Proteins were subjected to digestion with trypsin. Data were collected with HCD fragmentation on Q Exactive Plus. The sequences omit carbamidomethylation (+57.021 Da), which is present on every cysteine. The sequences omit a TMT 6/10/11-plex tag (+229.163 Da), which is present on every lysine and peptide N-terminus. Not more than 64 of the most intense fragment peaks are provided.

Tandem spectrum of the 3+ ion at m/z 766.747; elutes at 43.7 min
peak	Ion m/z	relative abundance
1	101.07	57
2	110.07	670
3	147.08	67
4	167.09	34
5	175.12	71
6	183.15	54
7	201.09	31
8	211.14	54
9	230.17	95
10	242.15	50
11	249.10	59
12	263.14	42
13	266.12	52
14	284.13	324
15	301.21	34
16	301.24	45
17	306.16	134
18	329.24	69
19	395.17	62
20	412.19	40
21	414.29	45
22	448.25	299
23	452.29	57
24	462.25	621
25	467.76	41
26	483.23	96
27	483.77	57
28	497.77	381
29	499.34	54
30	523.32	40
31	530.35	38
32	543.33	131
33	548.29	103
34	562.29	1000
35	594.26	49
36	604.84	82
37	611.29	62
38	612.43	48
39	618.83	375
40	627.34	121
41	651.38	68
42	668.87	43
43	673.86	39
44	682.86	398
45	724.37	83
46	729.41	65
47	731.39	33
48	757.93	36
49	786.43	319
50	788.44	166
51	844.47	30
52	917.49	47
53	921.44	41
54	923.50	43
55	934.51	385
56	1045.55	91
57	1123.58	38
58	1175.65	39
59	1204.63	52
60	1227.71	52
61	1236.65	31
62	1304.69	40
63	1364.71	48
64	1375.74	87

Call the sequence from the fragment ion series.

For precursor m/z 766.747 and charge 3+: neutral mass 2297.219 Da.

y ions read from the C-terminal end; the starting point is water plus a proton (19.018):
y1 147.08: +128.06 = Q
y2 284.13: +137.05 = H
y3 412.19: +128.06 = Q
y4 483.23: +71.04 = A
y5 611.29: +128.06 = Q
y6 724.37: +113.08 = L/I
y8 934.51: +210.14 = perhaps L/I + P (order unknown)
y10 1175.65: +241.14 = perhaps L/I + Q (order unknown)
y11 1304.69: +129.04 = E
y12 1375.74: +71.05 = A
Mass difference, last y ion to MH+: 922.49 = a gap that this step does not resolve

Stepping through the b ions from the N-terminus, beginning from a proton (1.007):
b1 301.21: +300.20 = A with the terminal +229.16
b2 414.29: +113.08 = L/I
b3 543.33: +129.04 = E
b4 729.41: +186.08 = W
b5 786.43: +57.02 = G
b6 923.50: +137.07 = H
b8 1123.58: +200.08 = perhaps A + E (order unknown)
b9 1236.65: +113.07 = L/I
b10 1364.71: +128.06 = Q

Reading, N- to C-terminus: ALEWGHAELQ[210.14 Da]LQAQHQ (unresolved stretches are given as masses). Read L as L or I.

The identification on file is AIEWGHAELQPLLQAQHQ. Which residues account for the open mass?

210.14 Da is PL, whose residues add up to 210.137.
Its calculated mass is 2297.212 Da, and the precursor gives 2297.219.

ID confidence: 0.99
Peak identities:
- 101.07: Q immonium
- 110.07: H immonium
- 147.08: y1
- 183.15: PL-CO internal
- 201.09: AE internal
- 211.14: PL internal
- 230.17: cleaved tag
- 242.15: LQ internal
- 266.12: y2-H2O
- 284.13: y2
- 301.21: b1
- 395.17: y3-NH3
- 412.19: y3
- 414.29: b2
- 452.29: LQPL internal
- 462.25: b6^2
- 467.76: y8^2
- 483.23: y4
- 497.77: b7^2
- 523.32: PLLQA internal
- 543.33: b3
- 562.29: b8^2
- 594.26: y5-NH3
- 611.29: y5
- 618.83: b9^2
- 651.38: PLLQAQ internal
- 673.86: b10-H2O^2
- 682.86: b10^2
- 724.37: y6
- 729.41: b4
- 731.39: b11^2
- 786.43: b5
- 844.47: b13^2
- 917.49: y8-NH3
- 923.50: b6
- 934.51: y8
- 1045.55: y9-NH3
- 1123.58: b8
- 1175.65: y10
- 1236.65: b9
- 1304.69: y11
- 1364.71: b10
- 1375.74: y12